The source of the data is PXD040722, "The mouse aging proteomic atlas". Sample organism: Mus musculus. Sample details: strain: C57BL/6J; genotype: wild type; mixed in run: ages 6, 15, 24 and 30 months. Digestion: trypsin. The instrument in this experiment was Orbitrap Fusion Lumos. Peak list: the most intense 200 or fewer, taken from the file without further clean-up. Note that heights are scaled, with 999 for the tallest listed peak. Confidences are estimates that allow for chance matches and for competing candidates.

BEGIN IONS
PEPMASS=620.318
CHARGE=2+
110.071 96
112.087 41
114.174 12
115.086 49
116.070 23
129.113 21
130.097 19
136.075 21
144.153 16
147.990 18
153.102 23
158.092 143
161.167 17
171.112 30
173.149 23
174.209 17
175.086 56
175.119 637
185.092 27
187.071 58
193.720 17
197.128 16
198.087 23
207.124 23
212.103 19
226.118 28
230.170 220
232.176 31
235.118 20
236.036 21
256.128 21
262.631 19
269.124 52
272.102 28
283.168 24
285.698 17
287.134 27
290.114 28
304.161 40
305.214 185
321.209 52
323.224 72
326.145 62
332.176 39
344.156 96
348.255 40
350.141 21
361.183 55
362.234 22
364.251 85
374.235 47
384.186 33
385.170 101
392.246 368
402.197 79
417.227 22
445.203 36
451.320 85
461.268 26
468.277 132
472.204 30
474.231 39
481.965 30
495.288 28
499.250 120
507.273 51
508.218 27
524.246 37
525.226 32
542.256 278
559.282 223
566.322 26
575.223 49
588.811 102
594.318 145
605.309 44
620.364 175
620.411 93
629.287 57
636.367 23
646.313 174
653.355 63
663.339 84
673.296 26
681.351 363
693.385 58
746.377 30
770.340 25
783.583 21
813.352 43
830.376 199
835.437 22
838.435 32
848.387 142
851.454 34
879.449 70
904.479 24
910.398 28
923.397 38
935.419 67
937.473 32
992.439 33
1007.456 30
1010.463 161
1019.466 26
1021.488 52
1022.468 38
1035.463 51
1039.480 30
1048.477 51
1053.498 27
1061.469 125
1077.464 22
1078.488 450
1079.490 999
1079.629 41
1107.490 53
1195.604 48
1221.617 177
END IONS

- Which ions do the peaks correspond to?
  y1+ at 175.119 | y2+ at 304.161 | y3+ at 361.183 | y5+ at 559.282 | y6+ at 646.313 | y7+ at 848.387 | b1+ at 392.246 | b2+ at 594.318 | b3+ at 681.351 | b5+ at 879.449 | y1-NH3+ at 158.092 | y2-NH3+ at 287.134 | y3-NH3+ at 344.156 | y4-NH3+ at 445.203 | y5-NH3+ at 542.256 | y6-NH3+ at 629.287 | y7-H2O+ at 830.376 | b3-H2O+ at 663.339 | a1+ at 364.251 | a2+ at 566.322 | a3+ at 653.355 | a5+ at 851.454 | int(PTG) at 256.128 | int(PTGE) at 385.170 | R-NH3 immonium at 112.087 | R immonium at 129.113 | cleaved tag at 305.214

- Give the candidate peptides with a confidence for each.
  (+304.21)-SW(+15.99)SPTGER (prob. 0.90)

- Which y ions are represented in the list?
  y1, y2, y3, y5, y6 and y7.

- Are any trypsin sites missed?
  No site was missed.

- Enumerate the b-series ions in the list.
  b1, b2, b3 and b5.